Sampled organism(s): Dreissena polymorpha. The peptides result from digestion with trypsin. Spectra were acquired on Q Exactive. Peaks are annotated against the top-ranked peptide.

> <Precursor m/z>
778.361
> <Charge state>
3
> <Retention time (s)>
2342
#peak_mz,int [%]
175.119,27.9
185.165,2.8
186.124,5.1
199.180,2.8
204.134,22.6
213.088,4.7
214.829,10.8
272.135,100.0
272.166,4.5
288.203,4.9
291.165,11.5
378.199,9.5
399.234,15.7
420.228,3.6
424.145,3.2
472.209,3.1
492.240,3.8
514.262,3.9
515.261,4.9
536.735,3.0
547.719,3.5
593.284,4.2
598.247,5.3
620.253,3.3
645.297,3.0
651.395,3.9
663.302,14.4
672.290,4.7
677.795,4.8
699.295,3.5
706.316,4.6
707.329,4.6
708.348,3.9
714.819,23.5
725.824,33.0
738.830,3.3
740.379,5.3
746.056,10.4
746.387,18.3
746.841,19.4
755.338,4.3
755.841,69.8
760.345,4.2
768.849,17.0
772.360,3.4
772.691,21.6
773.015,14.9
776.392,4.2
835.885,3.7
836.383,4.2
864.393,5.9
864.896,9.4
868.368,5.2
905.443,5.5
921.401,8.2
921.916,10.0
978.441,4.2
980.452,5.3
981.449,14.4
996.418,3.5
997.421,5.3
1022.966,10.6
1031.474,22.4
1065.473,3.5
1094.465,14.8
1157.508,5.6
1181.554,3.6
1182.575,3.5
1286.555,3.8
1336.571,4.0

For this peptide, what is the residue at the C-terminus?
The residue is lysine (K).

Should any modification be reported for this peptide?
Yes, the following: deamidation on N2.

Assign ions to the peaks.
y2 204.134, y3 291.165, y4 378.199, y5 492.240, y7 663.302, y8 776.392, y9 905.443, y19++ 1031.474, b2 272.135, b4 472.209, b6 672.290, b9++ 536.735, b10++ 593.284, b12++ 714.819, b14++ 835.885, b15++ 864.393, b16++ 921.401, b17++ 978.441, b19++ 1065.473, y2-H2O 186.124, y7-H2O 645.297, y19-NH3++ 1022.966, b12-NH3++ 706.316, precursor-H2O+++ 772.360, precursor-NH3+++ 772.691, internal RDEL 514.262, b14++ isotope 836.383, b15++ isotope 864.896

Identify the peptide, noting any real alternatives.
RN[Deamidated]AEAERDELQDEIGNNSSGK (near certain)

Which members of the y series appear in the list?
y2, y3, y4, y5, y7, y8, y9 and y19.

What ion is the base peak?
Ion b2 is the peak at m/z 272.135: the first 2 residues (RN), charge 1+.

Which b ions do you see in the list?
b2, b4, b6, b9, b10, b12, b14, b15, b16, b17 and b19.